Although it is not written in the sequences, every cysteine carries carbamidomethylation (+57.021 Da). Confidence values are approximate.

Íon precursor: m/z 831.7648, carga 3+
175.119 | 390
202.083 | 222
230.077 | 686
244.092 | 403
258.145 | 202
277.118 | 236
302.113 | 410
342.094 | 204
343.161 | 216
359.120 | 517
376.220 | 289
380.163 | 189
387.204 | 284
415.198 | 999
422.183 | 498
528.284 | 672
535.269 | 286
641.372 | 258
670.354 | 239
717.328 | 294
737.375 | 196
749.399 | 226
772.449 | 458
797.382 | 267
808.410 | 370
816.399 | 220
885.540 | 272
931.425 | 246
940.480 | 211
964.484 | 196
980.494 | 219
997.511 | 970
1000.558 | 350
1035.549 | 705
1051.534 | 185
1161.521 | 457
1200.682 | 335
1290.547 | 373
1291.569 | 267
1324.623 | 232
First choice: ENVIGVSNVAVDWIGGNVFFTQK [90%]
PTMs: none; Precursor error: +1.0 ppm; Bond coverage: 6 of 22; Order taken from the database: E1-N2, I4-I14, G16-V18, T21-K23
Fragment matches: b2 at 244.09, y2-NH3 at 258.15, b3 at 343.16, y3 at 376.22, y5 at 670.35, y8 at 940.48, y9-NH3 at 980.49, y9 at 997.51
Apparently also in the isolation window: DNEFMTADNYETEDVEEFHR, 3+, precursor 831.01. Ions: y1 at 175.12, b2 at 230.08, b3 at 359.12, y5 at 717.33, y6 at 816.40, y7 at 931.43, y9 at 1161.52

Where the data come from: Digested with trypsin. Fragmentation was done with HCD.